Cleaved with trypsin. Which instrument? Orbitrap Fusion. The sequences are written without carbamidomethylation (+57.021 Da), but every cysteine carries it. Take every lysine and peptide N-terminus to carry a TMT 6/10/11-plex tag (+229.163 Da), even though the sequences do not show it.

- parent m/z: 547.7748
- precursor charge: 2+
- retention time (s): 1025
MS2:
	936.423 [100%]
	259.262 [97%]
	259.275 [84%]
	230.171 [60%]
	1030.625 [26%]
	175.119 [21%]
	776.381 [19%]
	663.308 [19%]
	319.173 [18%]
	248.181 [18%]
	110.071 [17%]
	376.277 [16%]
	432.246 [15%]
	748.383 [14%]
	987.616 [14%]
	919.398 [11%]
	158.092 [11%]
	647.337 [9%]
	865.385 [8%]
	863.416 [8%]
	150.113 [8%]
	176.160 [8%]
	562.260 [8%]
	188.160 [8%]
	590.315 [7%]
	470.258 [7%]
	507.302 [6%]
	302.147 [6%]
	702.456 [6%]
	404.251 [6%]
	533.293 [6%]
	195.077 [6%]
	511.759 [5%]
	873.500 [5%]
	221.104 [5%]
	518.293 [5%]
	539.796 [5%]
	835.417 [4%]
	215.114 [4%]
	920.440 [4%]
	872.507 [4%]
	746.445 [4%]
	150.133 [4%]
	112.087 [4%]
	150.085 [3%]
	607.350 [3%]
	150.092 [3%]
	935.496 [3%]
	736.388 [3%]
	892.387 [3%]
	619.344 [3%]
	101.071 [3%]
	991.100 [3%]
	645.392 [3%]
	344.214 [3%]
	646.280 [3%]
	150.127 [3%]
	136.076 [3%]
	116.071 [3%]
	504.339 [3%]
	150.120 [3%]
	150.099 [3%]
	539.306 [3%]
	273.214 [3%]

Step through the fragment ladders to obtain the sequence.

In neutral form, the 2+ precursor at m/z 547.7748 has a mass of 1093.535 Da.

y fragments, read from the C-terminus, starting with one water and one proton (19.018):
y1 175.119: +156.101 = R
y3 319.173: +144.054 = tentatively G + S, order unknown
y(n) 562.260: +243.087 = tentatively D + Q, or E + N, or G + W, order unknown
y(n) 663.308: +101.048 = T
Last y ion to whole peptide (MH+): 431.23 = tentatively A + M, or D + S, after taking off the terminal +229.16, order unknown

The b series is read from the N-terminus and starts from a proton (1.007):
b(n) 432.246: +431.239 = tentatively A + M, or D + S, or T + T, after taking off the terminal +229.16, order unknown
b(n) 533.293: +101.047 = T
b(n) 590.315: +57.022 = G
b(n) 647.337: +57.022 = G
b(n) 776.381: +129.044 = E
b(n) 863.416: +87.035 = S
b(n) 920.440: +57.024 = G
What remains between the final b ion and the whole peptide (MH+, less water)? 156.09 = R

The steps fix [431.239 Da]TGGESGR, where a mass stands for residues that they leave open.

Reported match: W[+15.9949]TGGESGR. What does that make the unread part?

431.239: [+229.1629]-W[+15.9949], 431.237 by calculation
Calculated mass 1093.536 Da; observed 1093.535 Da.

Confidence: high
Labelled peaks: 112.087 imm(R-NH3) | 158.092 y1-NH3 | 175.119 y1 | 215.114 y2-NH3 | 230.171 whole tag | 302.147 y3-NH3 | 319.173 y3 | 404.251 a1 | 432.246 b1 | 533.293 b2 | 562.260 y6 | 590.315 b3 | 619.344 a4 | 646.280 y7-NH3 | 647.337 b4 | 663.308 y7 | 748.383 a5 | 776.381 b5 | 835.417 a6 | 863.416 b6 | 920.440 b7